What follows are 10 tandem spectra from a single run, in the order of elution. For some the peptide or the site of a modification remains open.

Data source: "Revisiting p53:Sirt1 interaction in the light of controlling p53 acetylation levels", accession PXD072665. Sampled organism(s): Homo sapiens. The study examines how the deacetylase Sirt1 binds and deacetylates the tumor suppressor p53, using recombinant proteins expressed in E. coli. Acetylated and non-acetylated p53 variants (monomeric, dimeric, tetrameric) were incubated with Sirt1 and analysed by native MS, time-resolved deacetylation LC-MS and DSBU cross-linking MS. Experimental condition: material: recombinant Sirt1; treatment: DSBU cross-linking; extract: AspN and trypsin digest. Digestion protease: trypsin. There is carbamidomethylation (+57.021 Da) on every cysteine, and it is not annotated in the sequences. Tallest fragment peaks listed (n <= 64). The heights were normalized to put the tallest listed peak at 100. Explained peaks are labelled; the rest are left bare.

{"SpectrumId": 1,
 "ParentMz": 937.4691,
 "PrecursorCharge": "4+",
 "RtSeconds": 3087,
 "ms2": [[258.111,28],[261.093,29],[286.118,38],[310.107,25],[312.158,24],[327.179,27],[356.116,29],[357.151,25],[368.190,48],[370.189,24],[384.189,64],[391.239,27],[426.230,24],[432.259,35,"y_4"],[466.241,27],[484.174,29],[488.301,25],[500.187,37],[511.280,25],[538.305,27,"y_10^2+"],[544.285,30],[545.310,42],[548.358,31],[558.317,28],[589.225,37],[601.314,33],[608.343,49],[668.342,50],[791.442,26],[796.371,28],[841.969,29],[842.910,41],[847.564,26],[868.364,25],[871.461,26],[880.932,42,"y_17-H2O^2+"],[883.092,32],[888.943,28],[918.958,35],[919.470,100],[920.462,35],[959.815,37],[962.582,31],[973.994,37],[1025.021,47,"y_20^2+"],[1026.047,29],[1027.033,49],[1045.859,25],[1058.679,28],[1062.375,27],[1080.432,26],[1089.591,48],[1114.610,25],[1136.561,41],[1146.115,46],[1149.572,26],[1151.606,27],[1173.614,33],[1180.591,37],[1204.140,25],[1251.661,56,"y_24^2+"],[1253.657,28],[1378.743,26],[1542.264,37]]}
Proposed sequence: NVESIAEQMENPDLKNVGSSTGEKNERTSVAGTVR (low, 60%)

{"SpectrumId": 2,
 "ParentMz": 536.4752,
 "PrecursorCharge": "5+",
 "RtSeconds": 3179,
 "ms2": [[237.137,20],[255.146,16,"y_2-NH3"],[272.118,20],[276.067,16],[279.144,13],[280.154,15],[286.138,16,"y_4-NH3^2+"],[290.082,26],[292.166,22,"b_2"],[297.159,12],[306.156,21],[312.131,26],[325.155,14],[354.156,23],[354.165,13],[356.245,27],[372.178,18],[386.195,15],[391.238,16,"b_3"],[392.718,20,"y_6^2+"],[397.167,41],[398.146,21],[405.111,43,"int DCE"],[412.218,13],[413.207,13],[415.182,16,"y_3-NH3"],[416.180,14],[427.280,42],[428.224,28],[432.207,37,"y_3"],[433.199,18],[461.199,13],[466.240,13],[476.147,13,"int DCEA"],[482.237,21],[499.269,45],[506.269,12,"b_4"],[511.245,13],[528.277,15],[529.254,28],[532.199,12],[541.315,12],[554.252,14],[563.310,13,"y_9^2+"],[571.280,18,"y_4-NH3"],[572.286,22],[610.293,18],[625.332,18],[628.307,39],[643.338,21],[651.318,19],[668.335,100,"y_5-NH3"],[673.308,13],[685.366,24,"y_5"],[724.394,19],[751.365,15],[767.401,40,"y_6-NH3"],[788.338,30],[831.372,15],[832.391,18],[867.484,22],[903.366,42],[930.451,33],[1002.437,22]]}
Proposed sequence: YKVDCEAVRGDIFNQVVPRCPR (fairly high, 90%)
PTMs: only the fixed ones

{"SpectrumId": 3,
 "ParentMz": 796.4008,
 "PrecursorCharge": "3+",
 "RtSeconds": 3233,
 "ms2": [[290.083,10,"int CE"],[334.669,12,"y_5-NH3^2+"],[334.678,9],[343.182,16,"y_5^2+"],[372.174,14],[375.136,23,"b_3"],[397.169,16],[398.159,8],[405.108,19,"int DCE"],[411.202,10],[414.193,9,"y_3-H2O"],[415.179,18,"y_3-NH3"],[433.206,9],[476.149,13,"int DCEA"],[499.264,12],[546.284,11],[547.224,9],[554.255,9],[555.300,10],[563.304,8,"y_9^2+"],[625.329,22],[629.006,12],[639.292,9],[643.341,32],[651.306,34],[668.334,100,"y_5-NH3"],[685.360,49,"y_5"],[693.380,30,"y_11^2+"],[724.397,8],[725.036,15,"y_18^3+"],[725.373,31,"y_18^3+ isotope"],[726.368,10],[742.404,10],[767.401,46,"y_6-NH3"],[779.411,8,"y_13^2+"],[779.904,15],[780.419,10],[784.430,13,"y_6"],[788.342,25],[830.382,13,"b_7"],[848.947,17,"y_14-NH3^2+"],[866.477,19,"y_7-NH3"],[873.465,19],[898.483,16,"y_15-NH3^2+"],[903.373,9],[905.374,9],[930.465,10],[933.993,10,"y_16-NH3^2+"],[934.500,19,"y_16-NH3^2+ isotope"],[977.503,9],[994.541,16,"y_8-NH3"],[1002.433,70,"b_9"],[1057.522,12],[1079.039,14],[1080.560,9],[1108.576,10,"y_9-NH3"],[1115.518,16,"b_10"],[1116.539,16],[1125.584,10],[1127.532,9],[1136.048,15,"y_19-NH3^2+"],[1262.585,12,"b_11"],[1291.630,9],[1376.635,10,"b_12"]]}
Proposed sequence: VDCEAVRGDIFNQVVPRCPR (fairly high, 90%)
PTMs: only the fixed ones

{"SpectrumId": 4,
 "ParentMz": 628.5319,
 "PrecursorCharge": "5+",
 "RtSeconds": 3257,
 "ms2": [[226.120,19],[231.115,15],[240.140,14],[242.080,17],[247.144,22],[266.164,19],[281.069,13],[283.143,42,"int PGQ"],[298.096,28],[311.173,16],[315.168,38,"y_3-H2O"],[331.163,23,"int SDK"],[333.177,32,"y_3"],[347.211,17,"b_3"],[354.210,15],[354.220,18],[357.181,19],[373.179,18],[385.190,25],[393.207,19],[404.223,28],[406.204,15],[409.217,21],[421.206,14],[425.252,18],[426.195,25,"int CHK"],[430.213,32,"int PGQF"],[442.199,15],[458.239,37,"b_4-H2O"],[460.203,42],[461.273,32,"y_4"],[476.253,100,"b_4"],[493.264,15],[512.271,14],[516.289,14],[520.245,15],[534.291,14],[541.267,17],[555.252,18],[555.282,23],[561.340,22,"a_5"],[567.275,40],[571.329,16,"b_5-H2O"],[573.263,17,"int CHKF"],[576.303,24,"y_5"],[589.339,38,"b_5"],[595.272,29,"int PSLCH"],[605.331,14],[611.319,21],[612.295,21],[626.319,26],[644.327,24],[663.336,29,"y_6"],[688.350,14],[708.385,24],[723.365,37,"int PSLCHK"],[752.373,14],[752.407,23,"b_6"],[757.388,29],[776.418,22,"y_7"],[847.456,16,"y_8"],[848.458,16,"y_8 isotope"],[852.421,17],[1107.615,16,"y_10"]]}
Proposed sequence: FAKEIYPGQFQPSLCHKFIALSDKEGK (fairly high, 90%)
PTMs: only the fixed ones

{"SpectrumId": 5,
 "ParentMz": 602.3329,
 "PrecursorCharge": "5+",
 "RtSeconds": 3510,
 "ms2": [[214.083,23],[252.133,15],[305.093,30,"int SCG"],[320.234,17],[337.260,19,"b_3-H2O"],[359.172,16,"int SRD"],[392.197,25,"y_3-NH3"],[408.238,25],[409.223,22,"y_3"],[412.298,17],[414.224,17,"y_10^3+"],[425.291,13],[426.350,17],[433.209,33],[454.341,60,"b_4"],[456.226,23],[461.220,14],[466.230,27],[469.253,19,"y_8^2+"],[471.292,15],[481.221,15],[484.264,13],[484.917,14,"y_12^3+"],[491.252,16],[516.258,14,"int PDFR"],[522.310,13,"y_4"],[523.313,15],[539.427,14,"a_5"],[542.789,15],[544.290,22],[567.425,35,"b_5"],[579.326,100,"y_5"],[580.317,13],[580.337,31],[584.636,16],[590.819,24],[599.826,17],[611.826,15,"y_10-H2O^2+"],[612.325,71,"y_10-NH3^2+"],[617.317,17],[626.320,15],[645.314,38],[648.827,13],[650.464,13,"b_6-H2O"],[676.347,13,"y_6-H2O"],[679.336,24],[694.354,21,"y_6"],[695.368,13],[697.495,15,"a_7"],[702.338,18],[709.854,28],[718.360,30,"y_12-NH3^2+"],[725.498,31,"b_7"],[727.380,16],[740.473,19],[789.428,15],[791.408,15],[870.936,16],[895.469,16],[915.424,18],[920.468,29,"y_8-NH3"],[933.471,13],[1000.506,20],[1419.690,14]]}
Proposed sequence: KIIVLTGAGVSVSCGIPDFRSRDGIYAR (fairly high, 90%)
PTMs: only the fixed ones

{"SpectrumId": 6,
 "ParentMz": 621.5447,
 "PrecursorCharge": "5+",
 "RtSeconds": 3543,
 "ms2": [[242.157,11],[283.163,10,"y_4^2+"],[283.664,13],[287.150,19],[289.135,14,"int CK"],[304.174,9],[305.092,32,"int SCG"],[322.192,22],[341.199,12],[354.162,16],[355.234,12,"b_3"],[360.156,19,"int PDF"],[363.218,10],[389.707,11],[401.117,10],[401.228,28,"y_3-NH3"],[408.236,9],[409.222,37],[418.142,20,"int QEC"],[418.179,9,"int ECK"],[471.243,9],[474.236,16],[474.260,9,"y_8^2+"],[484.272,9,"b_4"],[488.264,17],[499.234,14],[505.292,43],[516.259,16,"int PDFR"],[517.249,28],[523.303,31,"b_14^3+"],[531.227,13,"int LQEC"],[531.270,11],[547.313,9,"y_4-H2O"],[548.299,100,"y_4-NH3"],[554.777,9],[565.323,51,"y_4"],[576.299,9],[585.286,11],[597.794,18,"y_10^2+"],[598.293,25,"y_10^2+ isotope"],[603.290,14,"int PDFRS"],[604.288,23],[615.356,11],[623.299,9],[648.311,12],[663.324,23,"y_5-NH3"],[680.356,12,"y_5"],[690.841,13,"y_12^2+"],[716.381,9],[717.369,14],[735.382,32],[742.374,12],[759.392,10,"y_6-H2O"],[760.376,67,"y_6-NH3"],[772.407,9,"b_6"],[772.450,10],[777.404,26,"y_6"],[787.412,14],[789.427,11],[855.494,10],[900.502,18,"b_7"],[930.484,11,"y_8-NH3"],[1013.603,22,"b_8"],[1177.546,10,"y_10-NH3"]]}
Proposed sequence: LLQECKKIIVLTGAGVSVSCGIPDFRSR (fairly high, 90%)
PTMs: only the fixed ones

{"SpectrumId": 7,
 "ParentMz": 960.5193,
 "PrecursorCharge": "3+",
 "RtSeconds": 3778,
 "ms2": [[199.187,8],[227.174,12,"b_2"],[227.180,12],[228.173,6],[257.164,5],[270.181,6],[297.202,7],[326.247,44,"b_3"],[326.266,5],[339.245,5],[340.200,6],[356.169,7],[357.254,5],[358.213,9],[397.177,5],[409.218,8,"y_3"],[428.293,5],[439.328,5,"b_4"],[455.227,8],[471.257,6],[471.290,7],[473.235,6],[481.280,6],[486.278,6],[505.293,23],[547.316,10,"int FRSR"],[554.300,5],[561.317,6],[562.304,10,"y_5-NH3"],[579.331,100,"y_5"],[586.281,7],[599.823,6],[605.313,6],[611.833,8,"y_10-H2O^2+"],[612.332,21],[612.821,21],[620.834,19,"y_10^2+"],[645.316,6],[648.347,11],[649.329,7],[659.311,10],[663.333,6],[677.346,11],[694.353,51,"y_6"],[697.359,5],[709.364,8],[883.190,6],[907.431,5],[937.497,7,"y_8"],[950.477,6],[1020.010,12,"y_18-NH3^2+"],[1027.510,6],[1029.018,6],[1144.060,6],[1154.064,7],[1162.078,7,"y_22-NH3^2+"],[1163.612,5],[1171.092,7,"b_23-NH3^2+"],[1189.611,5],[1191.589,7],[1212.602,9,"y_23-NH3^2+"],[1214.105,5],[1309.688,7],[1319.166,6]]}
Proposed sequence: IIVLTGAGVSVSCGIPDFRSRDGIYAR (fairly high, 90%)
PTMs: only the fixed ones

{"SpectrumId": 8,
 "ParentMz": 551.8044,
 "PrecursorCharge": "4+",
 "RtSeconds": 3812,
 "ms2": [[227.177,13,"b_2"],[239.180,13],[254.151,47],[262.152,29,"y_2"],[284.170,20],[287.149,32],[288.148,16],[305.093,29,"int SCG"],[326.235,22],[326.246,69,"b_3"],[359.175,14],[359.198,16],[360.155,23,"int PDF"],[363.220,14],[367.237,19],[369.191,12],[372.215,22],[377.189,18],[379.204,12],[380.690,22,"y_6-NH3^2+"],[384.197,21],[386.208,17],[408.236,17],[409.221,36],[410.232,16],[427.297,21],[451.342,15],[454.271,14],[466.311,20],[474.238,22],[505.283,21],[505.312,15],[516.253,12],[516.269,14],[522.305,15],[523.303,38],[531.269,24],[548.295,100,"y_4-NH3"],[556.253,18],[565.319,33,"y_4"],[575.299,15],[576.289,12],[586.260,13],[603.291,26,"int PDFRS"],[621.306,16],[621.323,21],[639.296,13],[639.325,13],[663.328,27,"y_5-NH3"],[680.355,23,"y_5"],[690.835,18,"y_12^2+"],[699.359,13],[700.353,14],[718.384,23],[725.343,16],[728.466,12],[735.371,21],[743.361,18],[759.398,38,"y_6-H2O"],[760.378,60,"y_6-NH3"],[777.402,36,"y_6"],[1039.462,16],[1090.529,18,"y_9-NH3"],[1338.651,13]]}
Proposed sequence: IIVLTGAGVSVSCGIPDFRSR (fairly high, 90%)
PTMs: only the fixed ones

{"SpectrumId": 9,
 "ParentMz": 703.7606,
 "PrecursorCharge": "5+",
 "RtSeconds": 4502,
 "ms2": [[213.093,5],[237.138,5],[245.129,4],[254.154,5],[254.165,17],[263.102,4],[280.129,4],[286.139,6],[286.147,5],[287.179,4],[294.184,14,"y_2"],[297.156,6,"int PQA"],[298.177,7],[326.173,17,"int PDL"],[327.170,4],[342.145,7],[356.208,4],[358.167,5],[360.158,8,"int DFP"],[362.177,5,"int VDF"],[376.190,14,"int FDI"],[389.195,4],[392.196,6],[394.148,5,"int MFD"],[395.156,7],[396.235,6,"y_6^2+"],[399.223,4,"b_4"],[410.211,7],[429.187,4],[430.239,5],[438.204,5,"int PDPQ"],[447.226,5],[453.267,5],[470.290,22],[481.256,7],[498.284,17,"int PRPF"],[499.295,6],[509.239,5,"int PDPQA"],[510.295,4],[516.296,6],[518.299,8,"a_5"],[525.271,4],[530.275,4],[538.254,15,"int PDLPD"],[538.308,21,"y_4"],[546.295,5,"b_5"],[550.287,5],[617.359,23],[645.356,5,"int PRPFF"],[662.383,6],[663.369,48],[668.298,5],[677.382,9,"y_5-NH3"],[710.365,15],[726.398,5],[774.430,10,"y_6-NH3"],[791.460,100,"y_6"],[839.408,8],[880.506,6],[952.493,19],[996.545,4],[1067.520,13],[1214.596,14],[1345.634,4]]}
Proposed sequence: LAVDFPDLPDPQAMFDIEYFRKDPRPFFK (low, 60%)

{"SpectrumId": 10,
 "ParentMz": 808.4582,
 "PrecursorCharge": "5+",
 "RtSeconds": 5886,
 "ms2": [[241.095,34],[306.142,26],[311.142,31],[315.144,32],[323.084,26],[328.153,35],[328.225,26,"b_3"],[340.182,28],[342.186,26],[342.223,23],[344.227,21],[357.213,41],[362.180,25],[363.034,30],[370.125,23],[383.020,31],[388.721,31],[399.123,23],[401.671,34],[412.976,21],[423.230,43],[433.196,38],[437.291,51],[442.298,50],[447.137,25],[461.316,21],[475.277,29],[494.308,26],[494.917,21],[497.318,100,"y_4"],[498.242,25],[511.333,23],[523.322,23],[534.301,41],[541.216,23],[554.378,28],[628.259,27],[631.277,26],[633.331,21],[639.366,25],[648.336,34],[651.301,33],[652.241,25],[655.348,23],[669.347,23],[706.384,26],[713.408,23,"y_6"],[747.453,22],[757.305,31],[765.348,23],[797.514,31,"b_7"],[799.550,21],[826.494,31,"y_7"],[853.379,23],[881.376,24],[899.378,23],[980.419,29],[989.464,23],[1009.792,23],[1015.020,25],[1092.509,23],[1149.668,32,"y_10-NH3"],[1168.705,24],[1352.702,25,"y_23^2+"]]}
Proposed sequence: TILKDLLPETIPPPELDDMTLWQIVINILSEPPKR (low, 60%)